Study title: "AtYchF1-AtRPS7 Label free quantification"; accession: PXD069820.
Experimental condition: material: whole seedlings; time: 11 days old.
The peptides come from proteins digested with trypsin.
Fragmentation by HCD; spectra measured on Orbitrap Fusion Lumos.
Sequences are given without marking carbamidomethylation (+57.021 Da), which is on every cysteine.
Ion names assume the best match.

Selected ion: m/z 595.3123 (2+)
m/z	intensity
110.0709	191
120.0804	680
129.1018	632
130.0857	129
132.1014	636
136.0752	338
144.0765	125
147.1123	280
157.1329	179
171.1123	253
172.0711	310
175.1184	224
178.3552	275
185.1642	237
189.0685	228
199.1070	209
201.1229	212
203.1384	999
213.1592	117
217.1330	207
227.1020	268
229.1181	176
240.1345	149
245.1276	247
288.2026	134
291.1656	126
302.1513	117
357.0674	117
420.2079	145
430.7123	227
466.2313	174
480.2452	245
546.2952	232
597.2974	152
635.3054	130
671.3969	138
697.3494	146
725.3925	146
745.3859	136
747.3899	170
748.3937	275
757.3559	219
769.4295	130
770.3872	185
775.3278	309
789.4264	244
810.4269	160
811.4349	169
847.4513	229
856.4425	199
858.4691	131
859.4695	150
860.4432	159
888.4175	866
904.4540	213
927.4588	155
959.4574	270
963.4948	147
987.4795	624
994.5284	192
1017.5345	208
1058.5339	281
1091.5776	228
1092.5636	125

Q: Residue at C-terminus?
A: L/I (leucine or isoleucine).

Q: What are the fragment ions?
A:
132.1014 → y1
203.1384 → y2
189.0685 → b2
302.1513 → b3
775.3278 → b7
888.4175 → b8
987.4795 → b9

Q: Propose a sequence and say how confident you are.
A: MGLDDKDIVAL
Posterior probability: 0.99